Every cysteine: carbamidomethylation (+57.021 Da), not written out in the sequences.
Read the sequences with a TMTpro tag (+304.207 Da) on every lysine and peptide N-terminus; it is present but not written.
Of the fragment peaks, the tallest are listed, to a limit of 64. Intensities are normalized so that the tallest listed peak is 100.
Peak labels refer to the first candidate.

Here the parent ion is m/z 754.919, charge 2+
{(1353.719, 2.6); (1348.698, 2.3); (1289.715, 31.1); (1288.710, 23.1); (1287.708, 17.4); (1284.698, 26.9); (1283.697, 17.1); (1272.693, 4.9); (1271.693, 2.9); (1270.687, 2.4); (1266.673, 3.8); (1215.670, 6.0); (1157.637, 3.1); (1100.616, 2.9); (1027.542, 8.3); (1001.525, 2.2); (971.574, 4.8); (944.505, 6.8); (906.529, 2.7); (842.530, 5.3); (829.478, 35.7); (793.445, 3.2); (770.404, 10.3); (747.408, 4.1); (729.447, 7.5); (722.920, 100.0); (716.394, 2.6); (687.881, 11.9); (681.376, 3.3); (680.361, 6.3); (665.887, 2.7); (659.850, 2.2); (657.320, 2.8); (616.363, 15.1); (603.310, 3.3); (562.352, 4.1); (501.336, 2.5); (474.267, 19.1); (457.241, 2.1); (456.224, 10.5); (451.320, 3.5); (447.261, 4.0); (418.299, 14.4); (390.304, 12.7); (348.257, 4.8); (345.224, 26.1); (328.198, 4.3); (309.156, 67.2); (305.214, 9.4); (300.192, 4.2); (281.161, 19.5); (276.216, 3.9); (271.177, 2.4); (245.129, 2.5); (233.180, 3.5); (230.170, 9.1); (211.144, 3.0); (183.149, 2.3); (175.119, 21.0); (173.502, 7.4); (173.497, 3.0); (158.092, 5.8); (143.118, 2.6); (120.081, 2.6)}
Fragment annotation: 175.119 y1 +R | 345.224 y3 +GL | 474.267 y4 +E | 603.310 y5 +E | 716.394 y6 +L | 829.478 y7 +L | 944.505 y8 +D | 418.299 b1 +L | 680.361 b3 +M[Oxidation]D | 793.445 b4 +L | 906.529 b5 +L | 158.092 y1-NH3 | 271.177 y2-NH3 | 328.198 y3-NH3 | 457.241 y4-NH3 | 1027.542 y9-CH4SO | 501.336 b2-CH4SO | 616.363 b3-CH4SO | 729.447 b4-CH4SO | 842.530 b5-CH4SO | 971.574 b6-CH4SO | 1100.616 b7-CH4SO | 1157.637 b8-CH4SO | 390.304 a1 | 722.920 parent-CH4SO++ | 305.214 tag ion
Match: LM[Oxidation]DLLEEGLR
Conf.: 0.99
Elemental formula: C59[13C]7H114N14[15N]2O21S
Calculated monoisotopic mass: 1507.8241 Da
Matched intensity: 49%
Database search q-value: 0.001
Source protein: Arginine--tRNA ligase, cytoplasmic (Rars1, P40329)
Position in protein: 462-471
Organism: Rattus norvegicus

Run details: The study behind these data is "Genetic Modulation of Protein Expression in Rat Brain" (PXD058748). The sample was sourced from Rattus norvegicus. Experimental condition: material: whole brain. Proteolysis was carried out with trypsin. Instrument = Orbitrap Fusion; fragmentation = HCD.